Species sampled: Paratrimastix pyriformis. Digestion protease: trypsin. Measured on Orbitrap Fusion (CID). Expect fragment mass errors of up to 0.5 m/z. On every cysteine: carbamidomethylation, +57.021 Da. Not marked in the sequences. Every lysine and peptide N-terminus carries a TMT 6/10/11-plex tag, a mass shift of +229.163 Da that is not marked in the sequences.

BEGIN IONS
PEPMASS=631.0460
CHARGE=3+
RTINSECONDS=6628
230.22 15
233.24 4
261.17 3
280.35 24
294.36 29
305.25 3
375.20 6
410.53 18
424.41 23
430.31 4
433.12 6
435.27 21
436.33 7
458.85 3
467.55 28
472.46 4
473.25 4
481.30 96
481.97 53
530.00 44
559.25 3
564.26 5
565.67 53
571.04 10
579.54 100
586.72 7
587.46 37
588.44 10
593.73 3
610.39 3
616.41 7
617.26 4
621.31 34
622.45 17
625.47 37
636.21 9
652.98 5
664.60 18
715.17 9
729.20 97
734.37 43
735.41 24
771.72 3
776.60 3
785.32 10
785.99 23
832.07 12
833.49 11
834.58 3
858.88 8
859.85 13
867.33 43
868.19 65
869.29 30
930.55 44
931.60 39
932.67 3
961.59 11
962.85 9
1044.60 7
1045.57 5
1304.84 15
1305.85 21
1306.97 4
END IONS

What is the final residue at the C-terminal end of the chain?
R (arginine).

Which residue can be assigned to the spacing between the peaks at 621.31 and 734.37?
The spacing comes out at 113.06. That corresponds to leucine or isoleucine (L/I), residue mass 113.08.

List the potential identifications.
* KPYNPVLGEIFR (confident, 99%)

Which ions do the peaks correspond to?
b1 2+ 294.36
y2-NH3 305.25
b3 2+ 424.41
y3 435.27
y3 isotope 436.33
b4 2+ 481.30
b5 2+ 530.00
y4 564.26
b6 2+ 579.54
b1 587.46
b1 isotope 588.44
y5 621.31
y5 isotope 622.45
b7 2+ 636.21
y11 2+ 652.98
b8 2+ 664.60
b9 2+ 729.20
y6 734.37
y6 isotope 735.41
b10-H2O 2+ 776.60
b10 2+ 785.32
y7 833.49
y7 isotope 834.58
b11 2+ 858.88
y8 930.55
b4 961.59
y9 1044.60
y9 isotope 1045.57
y11 1304.84